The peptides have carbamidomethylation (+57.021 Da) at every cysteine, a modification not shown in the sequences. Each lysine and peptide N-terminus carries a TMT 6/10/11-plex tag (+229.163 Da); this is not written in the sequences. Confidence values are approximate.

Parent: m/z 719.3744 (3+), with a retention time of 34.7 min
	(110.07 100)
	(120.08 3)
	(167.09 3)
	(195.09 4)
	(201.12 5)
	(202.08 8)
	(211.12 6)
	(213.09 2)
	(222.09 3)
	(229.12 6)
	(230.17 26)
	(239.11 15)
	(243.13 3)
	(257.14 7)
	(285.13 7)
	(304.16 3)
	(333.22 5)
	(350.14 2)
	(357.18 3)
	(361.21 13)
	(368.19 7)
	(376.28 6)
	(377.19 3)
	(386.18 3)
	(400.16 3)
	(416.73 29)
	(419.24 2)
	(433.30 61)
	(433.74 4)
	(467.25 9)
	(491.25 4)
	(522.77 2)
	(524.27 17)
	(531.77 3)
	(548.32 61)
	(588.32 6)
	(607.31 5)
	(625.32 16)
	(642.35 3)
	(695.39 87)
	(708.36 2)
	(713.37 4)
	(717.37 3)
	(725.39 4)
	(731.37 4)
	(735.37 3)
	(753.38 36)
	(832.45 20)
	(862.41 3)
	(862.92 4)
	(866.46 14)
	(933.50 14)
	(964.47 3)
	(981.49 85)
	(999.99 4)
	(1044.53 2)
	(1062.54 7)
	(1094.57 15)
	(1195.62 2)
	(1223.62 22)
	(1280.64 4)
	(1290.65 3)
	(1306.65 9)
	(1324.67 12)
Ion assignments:
376.28 y1 +K
433.30 y2 +G
548.32 y3 +D
695.39 y4 +F
832.45 y5 +H
416.73 y5++
933.50 y6 +T
467.25 y6++
1062.54 y7 +E
531.77 y7++
588.32 y8++ +I
1290.65 y9 +D
361.21 b1 +M
524.27 b2 +Y
625.32 b3 +T
753.38 b4 +Q
866.46 b5 +L
981.49 b6 +D
1094.57 b7 +I
1223.62 b8 +E
1324.67 b9 +T
731.37 b10++ +H
862.41 b12++ +FD
1044.53 y7-H2O
522.77 y7-H2O++
607.31 b3-H2O
735.37 b4-H2O
964.47 b6-NH3
1306.65 b9-H2O
333.22 a1
725.39 a4
1195.62 a8
713.37 parent-H2O+++
201.12 internal LD-CO
211.12 internal TH-CO
229.12 internal LD
239.11 internal TH
243.13 internal IE
257.14 internal HF-CO
285.13 internal HF
357.18 internal QLD
386.18 internal THF
400.16 internal HFD
110.07 imm(H)
120.08 imm(F)
230.17 tag ion
862.92 b12++ M+1
Match: MYTQLDIETHFDGK
How sure: almost certain
Mods: only the fixed ones
Elemental formula: C91[13C]8H152N20[15N]2O29S
Monoisotopic mass: 2155.1025 Da
Error: -0.5 ppm
Share of listed intensity explained: 93%
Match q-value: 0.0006
Precursor neutral mass: 2155.101 Da

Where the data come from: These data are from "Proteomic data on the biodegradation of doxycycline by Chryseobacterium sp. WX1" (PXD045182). Biological source: Chryseobacterium sp. P567. Sample details: strain: WX1; material: cells; time: 24 h; medium: doxycycline degradation medium. Peptides were generated by digestion with trypsin. MS2 spectra: HCD, acquired on Orbitrap Exploris 480.